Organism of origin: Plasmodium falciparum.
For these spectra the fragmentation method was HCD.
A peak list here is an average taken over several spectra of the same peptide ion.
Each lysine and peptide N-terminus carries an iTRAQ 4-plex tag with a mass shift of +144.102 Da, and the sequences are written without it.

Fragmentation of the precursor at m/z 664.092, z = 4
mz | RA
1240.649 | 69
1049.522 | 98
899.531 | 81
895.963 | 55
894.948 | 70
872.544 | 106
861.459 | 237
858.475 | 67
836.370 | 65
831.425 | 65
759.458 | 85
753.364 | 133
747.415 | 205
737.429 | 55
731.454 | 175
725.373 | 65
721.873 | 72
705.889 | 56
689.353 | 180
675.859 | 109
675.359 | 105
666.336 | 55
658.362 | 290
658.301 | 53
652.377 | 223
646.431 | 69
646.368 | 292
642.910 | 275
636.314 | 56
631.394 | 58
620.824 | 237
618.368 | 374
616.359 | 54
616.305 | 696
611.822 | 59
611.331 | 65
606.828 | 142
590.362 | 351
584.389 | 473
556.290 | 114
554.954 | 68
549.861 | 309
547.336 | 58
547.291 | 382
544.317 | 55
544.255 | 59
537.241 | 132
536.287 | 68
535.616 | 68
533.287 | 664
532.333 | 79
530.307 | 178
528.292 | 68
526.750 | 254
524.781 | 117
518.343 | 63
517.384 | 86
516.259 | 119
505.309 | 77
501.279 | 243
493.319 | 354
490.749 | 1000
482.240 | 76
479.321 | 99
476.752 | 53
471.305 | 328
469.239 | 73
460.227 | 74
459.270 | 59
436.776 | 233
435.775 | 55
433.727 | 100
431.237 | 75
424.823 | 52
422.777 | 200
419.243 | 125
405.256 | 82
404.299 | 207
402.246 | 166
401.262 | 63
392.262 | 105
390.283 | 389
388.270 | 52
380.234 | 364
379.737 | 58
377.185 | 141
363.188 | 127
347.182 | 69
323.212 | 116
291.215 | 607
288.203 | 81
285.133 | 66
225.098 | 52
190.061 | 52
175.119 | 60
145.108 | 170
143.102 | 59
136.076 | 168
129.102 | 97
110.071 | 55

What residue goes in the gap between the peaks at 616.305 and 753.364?
Spacing 137.059 -> histidine (H), residue mass 137.059.

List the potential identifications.
QVEDHLNIFHVQGMNTLNMLR - 0.99

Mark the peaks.
* 490.749 = b7^2
* 616.305 = b4
* 533.287 = y4
* 547.291 = b8^2
* 646.368 = y5
* 501.279 = b3
* 861.459 = y7
* 620.824 = b9^2
* 747.415 = y6
* 689.353 = b10^2
* 145.108 = cleaved tag
* 377.185 = b5^2
* 753.364 = b5
* 419.243 = y3
* 516.259 = y4-NH3
* 433.727 = b6^2
* 1049.522 = y9
* 288.203 = y2
* 482.240 = b7-NH3^2
* 431.237 = y7^2
* 460.227 = internal MNTL
* 1240.649 = b9
* 535.616 = b12^3
* 725.373 = a5
* 831.425 = b13^2
* 175.119 = y1
* 611.822 = b9-H2O^2
* 636.314 = b15^3
* 110.071 = Imm-H

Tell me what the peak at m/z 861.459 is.
m/z 861.459 corresponds to y7, i.e. the last 7 residues (NTLNMLR), charge 1+.

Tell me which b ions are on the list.
b3, b4, b5, b6, b7, b8, b9, b10, b12, b13 and b15.

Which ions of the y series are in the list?
y1, y2, y3, y4, y5, y6, y7 and y9.